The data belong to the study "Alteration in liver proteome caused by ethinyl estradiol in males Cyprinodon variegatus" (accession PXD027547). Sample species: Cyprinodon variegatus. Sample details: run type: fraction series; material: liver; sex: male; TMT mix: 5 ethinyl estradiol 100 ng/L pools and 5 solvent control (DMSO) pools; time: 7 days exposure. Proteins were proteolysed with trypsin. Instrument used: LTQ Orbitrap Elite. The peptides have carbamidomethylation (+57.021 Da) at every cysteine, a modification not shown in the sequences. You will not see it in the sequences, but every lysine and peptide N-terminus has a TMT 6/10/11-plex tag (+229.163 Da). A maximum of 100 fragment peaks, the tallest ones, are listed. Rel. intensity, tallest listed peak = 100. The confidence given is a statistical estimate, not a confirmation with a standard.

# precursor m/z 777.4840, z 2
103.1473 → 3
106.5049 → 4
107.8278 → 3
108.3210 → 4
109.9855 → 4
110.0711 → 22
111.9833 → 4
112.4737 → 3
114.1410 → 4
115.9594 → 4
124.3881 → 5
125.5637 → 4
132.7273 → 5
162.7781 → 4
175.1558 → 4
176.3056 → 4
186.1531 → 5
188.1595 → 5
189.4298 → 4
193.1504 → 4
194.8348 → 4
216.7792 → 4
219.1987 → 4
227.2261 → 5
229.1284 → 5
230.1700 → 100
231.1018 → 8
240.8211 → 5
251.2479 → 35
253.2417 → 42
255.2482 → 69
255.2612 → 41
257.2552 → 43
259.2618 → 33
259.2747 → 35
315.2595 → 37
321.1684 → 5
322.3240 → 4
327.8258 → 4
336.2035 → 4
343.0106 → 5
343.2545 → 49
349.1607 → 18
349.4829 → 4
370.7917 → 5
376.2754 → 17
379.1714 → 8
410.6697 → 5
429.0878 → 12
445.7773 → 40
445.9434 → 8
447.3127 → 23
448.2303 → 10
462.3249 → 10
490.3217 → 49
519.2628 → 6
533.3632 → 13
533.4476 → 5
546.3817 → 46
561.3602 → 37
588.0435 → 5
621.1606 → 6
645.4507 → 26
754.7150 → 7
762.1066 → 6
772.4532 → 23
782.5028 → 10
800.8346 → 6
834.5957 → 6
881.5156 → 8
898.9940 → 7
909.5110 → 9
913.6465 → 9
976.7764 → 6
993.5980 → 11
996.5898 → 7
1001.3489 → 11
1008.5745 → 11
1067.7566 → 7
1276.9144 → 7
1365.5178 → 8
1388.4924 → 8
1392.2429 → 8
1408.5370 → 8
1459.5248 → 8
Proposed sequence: IFAPNHVVAK, near certain
Formula: C68[13C]8H122N16[15N]2O16
Calculated monoisotopic mass: 1552.9495 Da
Precursor error: +2.5 ppm
Backbone bonds with an ion: 8 of 9
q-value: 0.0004
Species: Cyprinodon variegatus
Precursor neutral mass: 1552.953 Da
Fragment matches:
376.2754 y1
447.3127 y2
546.3817 y3
645.4507 y4
782.5028 y5
993.5980 y7
343.2545 b1
490.3217 b2
561.3602 b3
772.4532 b5
909.5110 b6
1008.5745 b7
315.2595 a1
462.3249 a2
533.3632 a3
881.5156 a6
336.2035 internal HVV
349.1607 internal PNH
448.2303 internal PNHV
110.0711 immonium H
230.1700 whole tag